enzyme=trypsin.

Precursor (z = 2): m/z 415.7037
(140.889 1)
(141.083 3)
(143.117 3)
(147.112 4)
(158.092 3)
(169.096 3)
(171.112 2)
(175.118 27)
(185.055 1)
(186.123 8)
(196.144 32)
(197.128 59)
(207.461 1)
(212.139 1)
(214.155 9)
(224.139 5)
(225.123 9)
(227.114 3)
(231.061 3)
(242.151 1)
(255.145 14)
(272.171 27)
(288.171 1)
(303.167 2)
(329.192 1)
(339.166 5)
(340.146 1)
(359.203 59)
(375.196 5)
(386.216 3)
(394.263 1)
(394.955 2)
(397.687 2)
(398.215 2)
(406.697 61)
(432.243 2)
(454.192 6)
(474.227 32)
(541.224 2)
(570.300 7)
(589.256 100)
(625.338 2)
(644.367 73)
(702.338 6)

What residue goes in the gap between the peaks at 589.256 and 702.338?
The gap amounts to 113.082; the matching residue is leucine or isoleucine (L/I) at residue mass 113.084.

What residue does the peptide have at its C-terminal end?
Arginine (R).

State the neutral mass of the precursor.
A neutral mass of 829.393 Da follows from (m/z − 1.00728) × 2.

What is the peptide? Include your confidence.
QLDDSPR [0.99]

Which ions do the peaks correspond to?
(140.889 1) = unknown
(141.083 3) = unknown
(143.117 3) = unknown
(147.112 4) = unknown
(158.092 3) = y1-NH3
(169.096 3) = unknown
(171.112 2) = unknown
(175.118 27) = y1
(185.055 1) = unknown
(186.123 8) = unknown
(196.144 32) = unknown
(197.128 59) = unknown
(207.461 1) = unknown
(212.139 1) = unknown
(214.155 9) = a2
(224.139 5) = b2-H2O
(225.123 9) = b2-NH3
(227.114 3) = unknown
(231.061 3) = internal DD
(242.151 1) = b2
(255.145 14) = y2-NH3
(272.171 27) = y2
(288.171 1) = unknown
(303.167 2) = unknown
(329.192 1) = unknown
(339.166 5) = b3-H2O
(340.146 1) = b3-NH3
(359.203 59) = y3
(375.196 5) = unknown
(386.216 3) = unknown
(394.263 1) = unknown
(394.955 2) = unknown
(397.687 2) = unknown
(398.215 2) = unknown
(406.697 61) = precursor-H2O++
(432.243 2) = unknown
(454.192 6) = b4-H2O
(474.227 32) = y4
(541.224 2) = b5-H2O
(570.300 7) = unknown
(589.256 100) = y5
(625.338 2) = unknown
(644.367 73) = unknown
(702.338 6) = y6